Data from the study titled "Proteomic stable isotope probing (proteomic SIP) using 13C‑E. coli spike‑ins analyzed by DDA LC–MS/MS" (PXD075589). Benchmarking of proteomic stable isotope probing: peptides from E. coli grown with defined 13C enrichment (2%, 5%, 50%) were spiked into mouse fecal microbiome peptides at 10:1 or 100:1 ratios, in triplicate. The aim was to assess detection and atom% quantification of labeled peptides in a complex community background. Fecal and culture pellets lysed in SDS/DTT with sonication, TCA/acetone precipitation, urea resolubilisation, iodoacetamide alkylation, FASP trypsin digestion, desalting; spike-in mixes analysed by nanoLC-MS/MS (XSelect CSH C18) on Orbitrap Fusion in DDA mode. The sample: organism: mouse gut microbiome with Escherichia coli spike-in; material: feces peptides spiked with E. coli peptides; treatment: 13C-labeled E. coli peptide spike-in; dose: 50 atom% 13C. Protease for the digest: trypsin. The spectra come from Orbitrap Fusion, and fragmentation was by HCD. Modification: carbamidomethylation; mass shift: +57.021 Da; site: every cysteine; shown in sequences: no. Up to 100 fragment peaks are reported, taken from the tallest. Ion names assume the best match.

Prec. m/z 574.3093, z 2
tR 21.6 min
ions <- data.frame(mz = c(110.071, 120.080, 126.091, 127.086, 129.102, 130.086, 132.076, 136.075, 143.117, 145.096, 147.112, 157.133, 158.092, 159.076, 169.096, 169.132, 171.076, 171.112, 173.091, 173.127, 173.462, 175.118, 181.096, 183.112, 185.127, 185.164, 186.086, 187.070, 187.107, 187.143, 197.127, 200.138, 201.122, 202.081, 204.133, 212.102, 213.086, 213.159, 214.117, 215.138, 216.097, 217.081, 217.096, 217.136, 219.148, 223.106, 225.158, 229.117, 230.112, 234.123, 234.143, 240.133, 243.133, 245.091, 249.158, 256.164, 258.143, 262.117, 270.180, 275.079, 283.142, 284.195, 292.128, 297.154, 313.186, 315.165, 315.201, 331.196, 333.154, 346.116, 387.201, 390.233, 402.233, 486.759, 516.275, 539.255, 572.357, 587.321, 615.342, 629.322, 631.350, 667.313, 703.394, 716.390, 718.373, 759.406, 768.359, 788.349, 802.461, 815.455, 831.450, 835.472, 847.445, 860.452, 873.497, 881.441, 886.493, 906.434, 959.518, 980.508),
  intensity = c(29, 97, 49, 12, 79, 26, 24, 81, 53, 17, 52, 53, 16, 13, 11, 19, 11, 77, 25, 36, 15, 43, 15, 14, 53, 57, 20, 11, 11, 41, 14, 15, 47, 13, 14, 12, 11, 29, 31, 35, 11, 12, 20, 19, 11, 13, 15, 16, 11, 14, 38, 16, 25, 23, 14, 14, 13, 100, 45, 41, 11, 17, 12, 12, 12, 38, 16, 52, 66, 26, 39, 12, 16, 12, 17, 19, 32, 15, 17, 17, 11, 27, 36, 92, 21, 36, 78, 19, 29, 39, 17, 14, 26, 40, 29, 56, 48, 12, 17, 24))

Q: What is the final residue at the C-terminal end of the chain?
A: It is lysine (K).

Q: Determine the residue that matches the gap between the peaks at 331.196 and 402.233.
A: The gap equals 71.037 and corresponds to alanine (A), which has a residue mass of 71.037.

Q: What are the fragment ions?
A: 147.112: y1 +K | 234.143: y2 +S | 331.196: y3 +P | 402.233: y4 +A | 516.275: y5 +N | 615.342: y6 +V | 716.390: y7 +T | 815.455: y8 +V | 886.493: y9 +A | 262.117: b2 +FN | 333.154: b3 +A | 129.102: y1-H2O | 130.086: y1-NH3 | 313.186: y3-H2O | 245.091: b2-NH3 | 234.123: a2 | 297.154: internal TVN-H2O | 315.165: internal TVN | 120.080: F immonium

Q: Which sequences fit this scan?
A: FNAVTVNAPSK
Match confidence: confident